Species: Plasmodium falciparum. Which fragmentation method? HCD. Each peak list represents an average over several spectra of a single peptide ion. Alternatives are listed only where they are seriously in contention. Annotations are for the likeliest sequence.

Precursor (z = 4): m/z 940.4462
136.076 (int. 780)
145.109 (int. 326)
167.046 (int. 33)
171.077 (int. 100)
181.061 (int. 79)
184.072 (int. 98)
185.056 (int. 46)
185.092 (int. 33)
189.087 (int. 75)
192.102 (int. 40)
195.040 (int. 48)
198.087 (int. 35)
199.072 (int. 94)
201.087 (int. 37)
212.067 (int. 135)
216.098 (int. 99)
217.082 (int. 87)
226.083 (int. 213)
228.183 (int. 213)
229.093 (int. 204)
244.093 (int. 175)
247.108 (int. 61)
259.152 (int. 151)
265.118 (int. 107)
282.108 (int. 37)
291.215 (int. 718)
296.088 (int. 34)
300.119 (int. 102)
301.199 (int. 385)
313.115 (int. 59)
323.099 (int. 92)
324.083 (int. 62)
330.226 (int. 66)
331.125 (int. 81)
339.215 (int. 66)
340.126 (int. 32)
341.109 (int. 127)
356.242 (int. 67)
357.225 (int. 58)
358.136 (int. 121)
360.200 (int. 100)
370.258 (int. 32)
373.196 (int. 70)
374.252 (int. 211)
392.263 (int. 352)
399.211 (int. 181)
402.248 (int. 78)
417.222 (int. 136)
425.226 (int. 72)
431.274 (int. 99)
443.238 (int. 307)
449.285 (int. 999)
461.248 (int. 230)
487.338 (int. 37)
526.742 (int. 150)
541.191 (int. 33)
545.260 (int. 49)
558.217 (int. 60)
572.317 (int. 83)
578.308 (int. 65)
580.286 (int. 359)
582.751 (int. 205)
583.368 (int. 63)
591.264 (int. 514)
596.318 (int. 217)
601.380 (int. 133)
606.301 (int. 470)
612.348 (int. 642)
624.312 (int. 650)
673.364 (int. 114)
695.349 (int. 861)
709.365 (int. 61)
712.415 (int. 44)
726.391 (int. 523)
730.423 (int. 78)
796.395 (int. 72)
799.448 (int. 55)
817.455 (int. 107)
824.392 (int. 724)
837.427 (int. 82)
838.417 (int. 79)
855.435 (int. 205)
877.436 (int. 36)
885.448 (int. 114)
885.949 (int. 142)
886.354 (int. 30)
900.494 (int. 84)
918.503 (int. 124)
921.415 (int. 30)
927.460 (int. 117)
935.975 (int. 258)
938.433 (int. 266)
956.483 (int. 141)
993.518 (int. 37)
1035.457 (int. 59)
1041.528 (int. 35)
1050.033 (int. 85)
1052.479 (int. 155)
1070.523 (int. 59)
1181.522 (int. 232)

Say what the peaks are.
291.215 is y1 | 392.263 is y2 | 449.285 is y3 | 612.348 is y4 | 726.391 is y5 | 855.435 is y6 | 956.483 is y7 | 1070.523 is y8 | 885.448 is y13++ | 935.975 is y14++ | 259.152 is b1 | 360.200 is b2 | 461.248 is b3 | 624.312 is b4 | 695.349 is b5 | 824.392 is b6 | 938.433 is b7 | 1052.479 is b8 | 1181.522 is b9 | 374.252 is y2-H2O | 431.274 is y3-H2O | 709.365 is y5-NH3 | 837.427 is y6-H2O | 927.460 is y14-NH3++ | 443.238 is b3-H2O | 606.301 is b4-H2O | 921.415 is b7-NH3 | 1035.457 is b8-NH3 | 596.318 is a4 | 796.395 is a6 | 171.077 is TS-H2O internal | 185.092 is PS internal | 189.087 is TS internal | 198.087 is NT-H2O internal | 199.072 is SE-H2O internal | 201.087 is AE internal | 216.098 is NT internal | 217.082 is SE internal | 226.083 is EN-H2O internal | 229.093 is NN internal | 244.093 is EN internal | 247.108 is TY-H2O internal | 265.118 is TY internal | 282.108 is PSD-H2O internal | 300.119 is PSD internal | 313.115 is SEN-H2O internal | 331.125 is SEN internal | 340.126 is ENN-H2O internal | 358.136 is ENN internal | 370.258 is K(+144.10)P internal | 487.338 is ITK(+144.10) internal | 572.317 is K(+144.10)PSD internal | 601.380 is NITK(+144.10) internal | 136.076 is imm Y | 145.109 is tag ion | 838.417 is y6-H2O isotope | 885.949 is y13++ isotope

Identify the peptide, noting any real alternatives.
(+144.10)-NTTYAENNEYTSENITK(+144.10)PSDQNTENYGTK(+144.10)
Probability: 99%

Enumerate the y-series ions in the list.
y1, y2, y3, y4, y5, y6, y7, y8, y13 and y14.

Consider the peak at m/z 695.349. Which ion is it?
The annotation at m/z 695.349 is b5, which stands for the first 5 residues (NTTYA), charge 1+.

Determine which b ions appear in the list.
b1, b2, b3, b4, b5, b6, b7, b8 and b9.